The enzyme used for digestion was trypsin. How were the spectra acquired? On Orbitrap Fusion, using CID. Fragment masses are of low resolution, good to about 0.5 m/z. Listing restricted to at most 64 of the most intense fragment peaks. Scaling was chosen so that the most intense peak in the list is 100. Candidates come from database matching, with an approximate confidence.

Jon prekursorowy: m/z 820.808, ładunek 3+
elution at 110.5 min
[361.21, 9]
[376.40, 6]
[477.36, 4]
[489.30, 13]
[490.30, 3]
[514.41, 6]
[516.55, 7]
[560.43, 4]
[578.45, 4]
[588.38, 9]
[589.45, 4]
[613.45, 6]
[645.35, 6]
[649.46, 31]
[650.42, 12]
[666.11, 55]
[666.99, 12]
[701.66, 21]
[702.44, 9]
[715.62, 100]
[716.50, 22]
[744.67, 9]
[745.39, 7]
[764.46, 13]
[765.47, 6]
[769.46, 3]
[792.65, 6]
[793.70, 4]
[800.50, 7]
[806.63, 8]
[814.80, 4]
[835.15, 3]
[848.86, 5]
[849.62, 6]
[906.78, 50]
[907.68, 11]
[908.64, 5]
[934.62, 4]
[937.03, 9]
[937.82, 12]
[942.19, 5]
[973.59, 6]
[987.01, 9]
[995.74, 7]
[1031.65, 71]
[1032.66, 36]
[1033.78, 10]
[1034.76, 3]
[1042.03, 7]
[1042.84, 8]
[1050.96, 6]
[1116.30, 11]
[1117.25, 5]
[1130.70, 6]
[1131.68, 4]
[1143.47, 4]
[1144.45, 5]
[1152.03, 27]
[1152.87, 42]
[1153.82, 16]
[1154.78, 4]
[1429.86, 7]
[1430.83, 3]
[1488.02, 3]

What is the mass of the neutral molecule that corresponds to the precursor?
The calculation (m/z − 1.00728) × 3 returns 2459.402 Da.

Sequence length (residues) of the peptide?
It contains 18 residues.

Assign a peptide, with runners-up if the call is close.
(tmt)-MQVGGDGVK(tmt)VPGIDATTK(tmt) (0.99)

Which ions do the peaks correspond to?
b10 2+	715.62
y8	1031.65
b9 2+	666.11
b14 2+	906.78
y8 M+1	1032.66
y4	649.46
b2	489.30
y5	764.46
y4 M+1	650.42
y15 2+	937.03
y16 2+	987.01
b1	361.21
y10 2+	744.67
b3	588.38
b6-NH3	800.50
b10	1429.86
y5 M+1	765.47
y9	1130.70
y1	376.40
b12 2+	792.65
b4	645.35
b8	973.59
b15 2+	942.19
y9 M+1	1131.68
b3 M+1	589.45
y3	578.45
y2	477.36
y7	934.62
b10 M+1	1430.83
y10	1488.02
b2 M+1	490.30

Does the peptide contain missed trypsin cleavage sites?
1; cleavage was missed after K9.

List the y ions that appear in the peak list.
y1, y2, y3, y4, y5, y7, y8, y9, y10, y15 and y16.